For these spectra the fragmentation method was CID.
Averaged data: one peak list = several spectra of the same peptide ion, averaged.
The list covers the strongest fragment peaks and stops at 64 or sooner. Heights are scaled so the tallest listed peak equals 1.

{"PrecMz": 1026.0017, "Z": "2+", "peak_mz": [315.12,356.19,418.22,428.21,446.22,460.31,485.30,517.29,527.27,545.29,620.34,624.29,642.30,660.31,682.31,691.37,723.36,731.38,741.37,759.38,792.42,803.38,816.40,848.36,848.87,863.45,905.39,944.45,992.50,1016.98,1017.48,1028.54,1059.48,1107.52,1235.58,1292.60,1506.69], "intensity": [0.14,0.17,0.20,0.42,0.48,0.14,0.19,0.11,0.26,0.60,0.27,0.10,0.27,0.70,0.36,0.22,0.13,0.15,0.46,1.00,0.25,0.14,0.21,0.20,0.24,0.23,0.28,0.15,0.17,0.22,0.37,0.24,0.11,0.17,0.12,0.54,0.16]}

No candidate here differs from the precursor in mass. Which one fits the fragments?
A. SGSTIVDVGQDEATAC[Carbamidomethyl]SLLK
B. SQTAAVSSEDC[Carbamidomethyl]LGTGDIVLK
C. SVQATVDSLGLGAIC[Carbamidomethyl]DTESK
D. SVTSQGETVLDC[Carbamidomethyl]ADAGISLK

Best fit: A
For the b and y ions, the match counts are 18 for A, 1 for B, 0 for C and 1 for D.

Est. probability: 0.99
Assigned peaks:
m/z 315.12: b4-H2O
m/z 418.22: a5
m/z 428.21: b5-H2O
m/z 446.22: b5
m/z 460.31: y4
m/z 517.29: a6
m/z 527.27: b6-H2O
m/z 545.29: b6
m/z 620.34: y5
m/z 642.30: b7-H2O
m/z 660.31: b7
m/z 691.37: y6
m/z 731.38: a8
m/z 741.37: b8-H2O
m/z 759.38: b8
m/z 792.42: y7
m/z 803.38: y15^2
m/z 816.40: b9
m/z 863.45: y8
m/z 944.45: b10
m/z 992.50: y9
m/z 1016.98: p-H2O^2
m/z 1017.48: p-NH3^2
m/z 1059.48: b11
m/z 1107.52: y10
m/z 1235.58: y11
m/z 1292.60: y12
m/z 1506.69: y14